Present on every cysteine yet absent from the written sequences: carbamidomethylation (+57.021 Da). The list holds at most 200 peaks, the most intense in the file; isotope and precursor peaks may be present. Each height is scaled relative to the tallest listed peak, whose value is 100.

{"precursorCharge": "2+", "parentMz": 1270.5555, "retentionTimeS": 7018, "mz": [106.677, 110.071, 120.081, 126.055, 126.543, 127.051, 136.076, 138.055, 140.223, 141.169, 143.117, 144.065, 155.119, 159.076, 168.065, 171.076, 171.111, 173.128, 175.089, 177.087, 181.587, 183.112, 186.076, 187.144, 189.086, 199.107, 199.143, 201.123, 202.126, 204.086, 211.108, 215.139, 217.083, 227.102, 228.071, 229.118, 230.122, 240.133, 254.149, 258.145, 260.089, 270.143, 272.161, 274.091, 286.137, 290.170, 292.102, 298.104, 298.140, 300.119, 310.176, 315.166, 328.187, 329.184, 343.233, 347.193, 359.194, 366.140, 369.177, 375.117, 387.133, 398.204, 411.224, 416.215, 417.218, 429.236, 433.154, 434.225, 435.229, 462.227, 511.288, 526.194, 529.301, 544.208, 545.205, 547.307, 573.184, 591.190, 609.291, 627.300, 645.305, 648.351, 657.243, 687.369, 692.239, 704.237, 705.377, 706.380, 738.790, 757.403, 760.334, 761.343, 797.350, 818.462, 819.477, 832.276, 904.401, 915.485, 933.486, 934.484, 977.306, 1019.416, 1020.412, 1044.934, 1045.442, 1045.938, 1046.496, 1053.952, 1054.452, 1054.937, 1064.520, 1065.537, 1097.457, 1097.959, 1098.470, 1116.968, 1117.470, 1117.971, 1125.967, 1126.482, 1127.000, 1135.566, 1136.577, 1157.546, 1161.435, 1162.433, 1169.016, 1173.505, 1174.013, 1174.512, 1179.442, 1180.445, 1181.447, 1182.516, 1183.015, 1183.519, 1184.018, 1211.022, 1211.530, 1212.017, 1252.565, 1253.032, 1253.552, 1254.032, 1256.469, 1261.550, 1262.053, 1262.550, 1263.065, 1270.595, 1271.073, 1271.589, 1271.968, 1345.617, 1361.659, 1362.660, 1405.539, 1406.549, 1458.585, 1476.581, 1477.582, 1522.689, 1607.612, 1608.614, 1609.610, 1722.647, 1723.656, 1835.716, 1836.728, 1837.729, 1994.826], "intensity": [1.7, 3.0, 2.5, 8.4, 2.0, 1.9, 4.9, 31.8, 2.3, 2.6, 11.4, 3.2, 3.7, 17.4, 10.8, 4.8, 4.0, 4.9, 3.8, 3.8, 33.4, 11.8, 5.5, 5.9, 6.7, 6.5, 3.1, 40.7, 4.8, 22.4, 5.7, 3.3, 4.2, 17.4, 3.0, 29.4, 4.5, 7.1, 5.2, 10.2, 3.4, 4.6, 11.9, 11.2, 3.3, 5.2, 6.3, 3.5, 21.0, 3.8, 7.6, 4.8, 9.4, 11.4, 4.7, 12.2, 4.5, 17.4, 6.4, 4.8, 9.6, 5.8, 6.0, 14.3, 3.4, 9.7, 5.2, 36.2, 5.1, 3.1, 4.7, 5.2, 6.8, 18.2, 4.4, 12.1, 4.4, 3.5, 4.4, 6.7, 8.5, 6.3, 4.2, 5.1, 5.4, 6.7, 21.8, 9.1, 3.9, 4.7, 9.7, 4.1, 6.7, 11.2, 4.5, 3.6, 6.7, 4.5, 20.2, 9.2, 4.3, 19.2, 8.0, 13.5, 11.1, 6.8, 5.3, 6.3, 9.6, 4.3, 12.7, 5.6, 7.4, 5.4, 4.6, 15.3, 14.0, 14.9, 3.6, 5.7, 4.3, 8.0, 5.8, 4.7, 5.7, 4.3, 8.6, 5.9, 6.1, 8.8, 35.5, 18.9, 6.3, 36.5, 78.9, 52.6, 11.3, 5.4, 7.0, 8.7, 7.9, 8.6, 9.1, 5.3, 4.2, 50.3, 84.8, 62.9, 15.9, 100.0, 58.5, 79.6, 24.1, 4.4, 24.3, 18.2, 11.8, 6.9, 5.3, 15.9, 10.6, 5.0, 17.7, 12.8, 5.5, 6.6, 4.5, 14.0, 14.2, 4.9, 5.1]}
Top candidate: EVVTSEDGSDCPEAMDLGTLSGIGT
How sure: near certain
Next best: none found
Mods: only the fixed ones
Calculated monoisotopic mass: 2539.0942 Da
Mass error: +0.9 ppm
Matched intensity: 51%
Cleavages seen: 19 of 24
Protein match: Fibrinogen alpha chain (FGA, P02671)
Position in protein: 481-505
Organism: Homo sapiens
Precursor neutral mass: 2539.096 Da
Order not shown by the fragments: E1-V2, S5-E6, G8-S9, P12-E13, G24-T25
Fragment matches: 143.117 int LG-CO; 159.076 y2-H2O; 171.076 int TS-H2O; 171.111 int LG; 177.087 y2; 187.144 int TL-CO; 189.086 int TS; 199.107 int PE-CO; 199.143 int VV; 201.123 a2; 202.126 a2 isotope; 211.108 b2-H2O; 215.139 int TL; 217.083 int SE; 227.102 int PE; 229.118 b2; 230.122 b2 isotope; 240.133 int LSG-H2O; 258.145 int LSG; 260.089 int DGS; 272.161 y3-H2O; 286.137 int DLG; 290.170 y3; 298.140 int PEA; 310.176 b3-H2O; 315.166 int SGIG; 328.187 b3; 329.184 y4-H2O; 347.193 y4; 359.194 int GTLS; 375.117 int DGSD; 387.133 int CPE; 411.224 b4-H2O; 416.215 y5-H2O; 417.218 y5-H2O isotope; 429.236 b4; 433.154 int TSED; 434.225 y5; 435.229 y5 isotope; 529.301 y6-H2O; 544.208 int PEAMD; 547.307 y6; 627.300 b6-H2O; 645.305 b6; 648.351 y7; 687.369 y8-H2O; 705.377 y8; 706.380 y8 isotope; 760.334 b7; 761.343 b7 isotope; 818.462 y9; 904.401 b9; 915.485 y10-H2O; 933.486 y10; 934.484 y10 isotope; 1019.416 b10; 1020.412 b10 isotope; 1064.520 y11; 1135.566 y12; 1136.577 y12 isotope; 1161.435 b11-H2O; 1162.433 b11-H2O isotope; 1179.442 b11; 1180.445 b11 isotope; 1181.447 b11 2nd isotope; 1261.550 precursor-H2O++; 1262.053 precursor-NH3++; 1262.550 precursor-NH3++ isotope; 1361.659 y14; 1362.660 y14 isotope; 1405.539 b13; 1406.549 b13 isotope; 1458.585 b14-H2O; 1476.581 b14; 1477.582 b14 isotope; 1607.612 b15; 1608.614 b15 isotope; 1609.610 b15 2nd isotope; 1722.647 b16; 1723.656 b16 isotope; 1835.716 b17; 1836.728 b17 isotope; 1837.729 b17 2nd isotope

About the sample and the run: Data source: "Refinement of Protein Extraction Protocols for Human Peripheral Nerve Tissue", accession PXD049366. Sampled organism(s): Homo sapiens. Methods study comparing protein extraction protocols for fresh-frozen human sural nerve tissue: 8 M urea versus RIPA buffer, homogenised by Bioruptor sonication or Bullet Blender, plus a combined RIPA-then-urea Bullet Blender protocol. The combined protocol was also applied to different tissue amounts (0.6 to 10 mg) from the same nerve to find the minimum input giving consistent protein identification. The protease used was trypsin. Instrument: Orbitrap Eclipse, HCD.